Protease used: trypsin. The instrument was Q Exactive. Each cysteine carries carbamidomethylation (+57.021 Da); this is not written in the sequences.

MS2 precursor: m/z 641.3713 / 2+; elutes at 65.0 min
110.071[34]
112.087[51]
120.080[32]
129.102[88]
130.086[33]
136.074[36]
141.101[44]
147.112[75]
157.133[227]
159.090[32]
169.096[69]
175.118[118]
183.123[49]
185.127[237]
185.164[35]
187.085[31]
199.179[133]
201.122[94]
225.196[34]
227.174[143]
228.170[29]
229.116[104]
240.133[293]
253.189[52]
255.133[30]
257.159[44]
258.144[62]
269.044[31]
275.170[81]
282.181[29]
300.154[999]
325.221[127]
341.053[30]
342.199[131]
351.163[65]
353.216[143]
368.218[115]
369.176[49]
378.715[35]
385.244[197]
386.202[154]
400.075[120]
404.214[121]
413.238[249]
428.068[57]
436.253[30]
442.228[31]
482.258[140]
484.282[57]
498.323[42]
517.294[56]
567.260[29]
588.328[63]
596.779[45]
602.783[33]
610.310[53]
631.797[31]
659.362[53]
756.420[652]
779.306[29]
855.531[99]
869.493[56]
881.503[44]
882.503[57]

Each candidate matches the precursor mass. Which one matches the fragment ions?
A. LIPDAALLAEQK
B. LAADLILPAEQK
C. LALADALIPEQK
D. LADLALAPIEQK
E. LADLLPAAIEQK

It's E: LADLLPAAIEQK. Matched b and y ion counts: 5 for A, 5 for B, 5 for C, 9 for D and 11 for E.

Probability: 99%
Assignments:
y1: 147.11
y2: 275.17
y3: 404.21
y4: 517.29
y5: 588.33
y6: 659.36
y7: 756.42
y7^2: 378.72
b2: 185.13
b3: 300.15
b4: 413.24
y1-18: 129.10
y1-17: 130.09
y2-18: 257.16
y2-17: 258.14
y3-18: 386.20
a2: 157.13
a4: 385.24
internal PA-28: 141.10
internal PA: 169.10
internal LL-28: 199.18
internal DL-28: 201.12
internal LL: 227.17
internal DL: 229.12
internal PAA: 240.13
internal LPA: 282.18
internal DLL: 342.20
internal LPAA: 353.22
internal AIEQ: 442.23
internal PAAIE: 482.26